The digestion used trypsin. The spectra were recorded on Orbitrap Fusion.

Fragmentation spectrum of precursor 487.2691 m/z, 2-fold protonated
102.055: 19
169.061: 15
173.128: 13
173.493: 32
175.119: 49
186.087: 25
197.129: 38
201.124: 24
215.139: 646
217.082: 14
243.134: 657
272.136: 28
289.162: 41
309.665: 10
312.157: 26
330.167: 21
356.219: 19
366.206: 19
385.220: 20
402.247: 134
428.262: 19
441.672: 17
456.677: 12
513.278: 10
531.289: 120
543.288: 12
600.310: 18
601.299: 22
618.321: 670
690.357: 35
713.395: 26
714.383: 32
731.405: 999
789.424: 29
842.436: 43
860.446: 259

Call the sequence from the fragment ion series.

Neutral precursor mass: 972.524 Da, from m/z 487.2691 at charge 2+.

y ladder as read from the C-terminus, with water plus a proton (19.018) as the base:
y1 175.119: +156.101 = R
y2 289.162: +114.043 = N
y3 402.247: +113.085 = L/I
y4 531.289: +129.042 = E
y5 618.321: +87.032 = S
y6 731.405: +113.084 = L/I
y7 860.446: +129.041 = E
Whole peptide (MH+) minus the last y ion: 113.08 = L/I

b series from the N-terminal end, starting value H+ (1.007):
b2 243.134: +242.127 = a gap that could be E + L/I, or K + N
b3 356.219: +113.085 = L/I

Matched to IEISELNR, 972.524 Da calc. Note that the steps do not separate L from I.

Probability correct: 99%
Peak labels: {"731.405": "y6", "618.321": "y5", "243.134": "b2", "215.139": "a2", "860.446": "y7", "402.247": "y3", "531.289": "y4", "175.119": "y1", "842.436": "y7-H2O", "289.162": "y2", "714.383": "y6-NH3", "272.136": "y2-NH3", "312.157": "int. EIS-H2O", "713.395": "y6-H2O", "201.124": "int. IS", "601.299": "y5-NH3", "330.167": "int. EIS", "385.220": "y3-NH3", "102.055": "immonium E", "356.219": "b3", "366.206": "y6++", "600.310": "y5-H2O", "217.082": "int. SE", "173.128": "int. IS-CO", "309.665": "y5++", "513.278": "y4-H2O"}